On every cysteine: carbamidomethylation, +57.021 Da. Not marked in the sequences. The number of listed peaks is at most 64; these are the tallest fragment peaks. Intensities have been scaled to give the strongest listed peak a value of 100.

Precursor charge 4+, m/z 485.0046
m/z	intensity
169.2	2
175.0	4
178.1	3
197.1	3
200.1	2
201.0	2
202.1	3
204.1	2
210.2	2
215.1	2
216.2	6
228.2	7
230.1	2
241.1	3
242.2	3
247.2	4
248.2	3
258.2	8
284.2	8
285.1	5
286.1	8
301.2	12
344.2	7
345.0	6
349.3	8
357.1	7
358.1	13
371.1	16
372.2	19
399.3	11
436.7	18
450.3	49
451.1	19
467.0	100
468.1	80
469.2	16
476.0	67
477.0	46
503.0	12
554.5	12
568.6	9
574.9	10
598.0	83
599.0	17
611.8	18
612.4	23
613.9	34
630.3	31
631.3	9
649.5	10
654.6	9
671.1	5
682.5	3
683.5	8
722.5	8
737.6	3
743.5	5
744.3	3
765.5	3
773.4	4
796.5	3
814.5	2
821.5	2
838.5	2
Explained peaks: 554.5 y9^2+, 598.0 y10^2+ +S, 654.6 y11^2+ +I, 436.7 y11^3+, 574.9 y14^3+ +K(fo)EE, 216.2 b2 +SQ, 372.2 b3 +K(fo), 630.3 b5 +EE, 743.5 b6 +I, 344.2 a3, 631.3 b5 M+1, 744.3 b6 M+1
Peptide: SQK(fo)EEISDQKPIEHIK (doubtful); alternatively (fo)-SQKEEISDQKPIEHIK (doubtful)
Neutral mass: 1935.989 Da

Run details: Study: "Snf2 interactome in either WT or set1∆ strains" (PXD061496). The biological material was derived from Saccharomyces cerevisiae. The sample: material: Snf2-GFP affinity purification; extract: GFP nanobody pull-down, in-gel trypsin digest. The sample was digested using trypsin. Instrument for these spectra: Orbitrap Fusion. The fragment scans are low resolution (about ±0.5 m/z).